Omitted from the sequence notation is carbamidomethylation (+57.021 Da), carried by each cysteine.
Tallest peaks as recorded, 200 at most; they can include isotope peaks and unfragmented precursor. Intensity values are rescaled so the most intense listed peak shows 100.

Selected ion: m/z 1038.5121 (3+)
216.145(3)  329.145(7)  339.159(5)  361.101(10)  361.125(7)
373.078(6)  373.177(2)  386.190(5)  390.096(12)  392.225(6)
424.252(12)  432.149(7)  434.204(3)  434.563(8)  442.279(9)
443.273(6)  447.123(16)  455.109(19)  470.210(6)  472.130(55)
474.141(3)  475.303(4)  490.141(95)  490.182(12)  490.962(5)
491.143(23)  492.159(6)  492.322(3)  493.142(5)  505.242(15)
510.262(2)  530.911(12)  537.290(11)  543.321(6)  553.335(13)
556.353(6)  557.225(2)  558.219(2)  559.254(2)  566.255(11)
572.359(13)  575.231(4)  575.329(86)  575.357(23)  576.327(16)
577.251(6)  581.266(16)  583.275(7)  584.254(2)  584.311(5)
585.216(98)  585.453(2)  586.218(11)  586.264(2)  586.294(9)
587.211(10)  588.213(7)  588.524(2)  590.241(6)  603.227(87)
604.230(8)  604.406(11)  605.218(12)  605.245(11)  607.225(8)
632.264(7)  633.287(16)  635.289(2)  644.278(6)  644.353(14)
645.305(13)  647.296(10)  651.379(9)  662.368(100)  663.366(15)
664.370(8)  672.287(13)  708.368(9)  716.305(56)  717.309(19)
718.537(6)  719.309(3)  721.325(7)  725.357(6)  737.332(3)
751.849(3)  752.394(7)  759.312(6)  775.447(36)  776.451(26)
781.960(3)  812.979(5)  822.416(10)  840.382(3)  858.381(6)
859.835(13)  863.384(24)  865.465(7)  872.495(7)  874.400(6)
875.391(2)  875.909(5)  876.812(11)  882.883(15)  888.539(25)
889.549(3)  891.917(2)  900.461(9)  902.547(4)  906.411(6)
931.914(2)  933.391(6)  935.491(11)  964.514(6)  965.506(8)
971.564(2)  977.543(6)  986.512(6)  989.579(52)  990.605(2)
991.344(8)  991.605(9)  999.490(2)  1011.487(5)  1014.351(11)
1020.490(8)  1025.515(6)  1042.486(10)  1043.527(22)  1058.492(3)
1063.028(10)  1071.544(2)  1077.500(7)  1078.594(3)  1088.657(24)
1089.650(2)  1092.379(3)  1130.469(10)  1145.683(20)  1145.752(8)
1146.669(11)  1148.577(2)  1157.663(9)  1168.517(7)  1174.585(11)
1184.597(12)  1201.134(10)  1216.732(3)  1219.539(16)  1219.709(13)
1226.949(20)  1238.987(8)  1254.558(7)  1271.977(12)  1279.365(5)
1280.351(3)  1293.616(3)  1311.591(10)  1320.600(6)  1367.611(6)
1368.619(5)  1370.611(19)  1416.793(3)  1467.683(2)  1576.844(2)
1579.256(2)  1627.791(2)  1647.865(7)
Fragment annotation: y5+ (575.329) | y6+ (662.368) | y7+ (775.447) | y8+ (888.539) | y9+ (989.579) | y10+ (1088.657) | y11+ (1145.683) | y14+ (1416.793) | y15+ (1576.844) | y16+ (1647.865) | b4+ (490.141) | b5+ (603.227) | b6+ (716.305) | b7+ (863.384) | b10+ (1168.517) | b12+ (1367.611) | y6-H2O+ (644.353) | y9-H2O+ (971.564) | y17-NH3++ (865.465) | y18-H2O++ (900.461) | y19-H2O++ (964.514) | b4-H2O+ (472.130) | b5-H2O+ (585.216) | b8-NH3+ (933.391) | a3+ (361.101) | a5+ (575.231) | AEAG internal (329.145) | SFAQ internal (434.204) | b4+ isotope (491.143) | y5+ isotope (576.327) | b5-H2O+ isotope (586.218) | b5+ isotope (604.230) | y6+ isotope (663.366) | y6+ 2nd isotope (664.370) | b6+ isotope (717.309) | y7+ isotope (776.451) | y8+ isotope (889.549) | b12+ isotope (1368.619)
First choice: CN(-nh3)MTLLFSFAQAVACAEAGVTLISPFVGR
Estimated confidence: fair, 70%
Next best: something unlisted [speculative, 30%]

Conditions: Species: Ovis aries. Proteins were cut into peptides with trypsin. Instrument for these spectra: timsTOF Pro.